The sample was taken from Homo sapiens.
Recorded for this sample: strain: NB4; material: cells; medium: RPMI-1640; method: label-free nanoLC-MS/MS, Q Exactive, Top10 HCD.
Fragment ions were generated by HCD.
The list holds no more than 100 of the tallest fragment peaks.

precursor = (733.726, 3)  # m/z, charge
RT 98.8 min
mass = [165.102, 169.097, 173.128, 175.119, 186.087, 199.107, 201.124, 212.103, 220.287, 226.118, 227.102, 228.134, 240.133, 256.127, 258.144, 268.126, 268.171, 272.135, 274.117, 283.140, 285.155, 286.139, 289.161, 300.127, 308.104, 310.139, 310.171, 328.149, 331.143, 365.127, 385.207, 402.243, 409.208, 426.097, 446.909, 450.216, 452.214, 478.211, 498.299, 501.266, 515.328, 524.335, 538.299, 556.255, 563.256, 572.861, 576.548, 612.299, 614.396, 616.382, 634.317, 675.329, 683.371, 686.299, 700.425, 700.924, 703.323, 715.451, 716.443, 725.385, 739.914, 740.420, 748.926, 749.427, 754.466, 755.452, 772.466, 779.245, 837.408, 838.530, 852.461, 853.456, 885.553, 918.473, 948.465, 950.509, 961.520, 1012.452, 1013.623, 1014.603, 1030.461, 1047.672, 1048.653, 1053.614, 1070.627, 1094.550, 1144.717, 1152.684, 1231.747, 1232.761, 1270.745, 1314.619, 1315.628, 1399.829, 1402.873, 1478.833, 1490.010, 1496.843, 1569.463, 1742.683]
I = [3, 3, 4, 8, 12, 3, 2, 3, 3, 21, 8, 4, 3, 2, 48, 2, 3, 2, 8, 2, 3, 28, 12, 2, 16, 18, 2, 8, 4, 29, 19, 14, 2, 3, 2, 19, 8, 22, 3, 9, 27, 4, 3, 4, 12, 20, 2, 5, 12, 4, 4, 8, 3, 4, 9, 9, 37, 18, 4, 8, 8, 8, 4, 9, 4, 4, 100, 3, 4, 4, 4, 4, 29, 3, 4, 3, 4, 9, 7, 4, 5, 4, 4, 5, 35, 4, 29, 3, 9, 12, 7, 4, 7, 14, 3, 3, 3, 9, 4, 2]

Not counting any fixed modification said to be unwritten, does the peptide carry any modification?
Yes, namely carbamidomethylation on C2.

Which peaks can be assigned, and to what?
| m/z | ion |
|---|---|
| 402.243 | y3 |
| 515.328 | y4 |
| 614.396 | y5 |
| 715.451 | y6 |
| 772.466 | y7 |
| 885.553 | y8 |
| 1013.623 | y9 |
| 1070.627 | y10 |
| 1270.745 | y12 |
| 1496.843 | y14 |
| 748.926 | y14 2+ |
| 308.104 | b2 |
| 365.127 | b3 |
| 478.211 | b4 |
| 703.323 | b6 |
| 1030.461 | b9 |
| 1314.619 | b12 |
| 228.134 | y2-H2O |
| 498.299 | y4-NH3 |
| 754.466 | y7-H2O |
| 755.452 | y7-NH3 |
| 1053.614 | y10-NH3 |
| 1152.684 | y11-NH3 |
| 1478.833 | y14-H2O |
| 739.914 | y14-H2O 2+ |
| 740.420 | y14-NH3 2+ |
| 852.461 | y16-H2O 2+ |
| 686.299 | b6-NH3 |
| 1012.452 | b9-H2O |
| 450.216 | a4 |
| 675.329 | a6 |
| 173.128 | TV-CO internal |
| 186.087 | GQ internal |
| 199.107 | PE-CO internal |
| 201.124 | TV internal |
| 226.118 | PQ internal |
| 227.102 | PE internal |
| 240.133 | TVG-H2O internal |
| 258.144 | TVG internal |
| 285.155 | VGQ internal |
| 310.139 | PET-H2O internal |
| 328.149 | PET internal |
| 331.143 | C[+57.0215]GL internal |
| 452.214 | PQPE internal |
| 612.299 | PETVGQ internal |

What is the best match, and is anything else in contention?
{"FC[+57.0215]GLPQPETVGQLGTVLRNL": 0.99}

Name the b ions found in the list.
b2, b3, b4, b6, b9 and b12.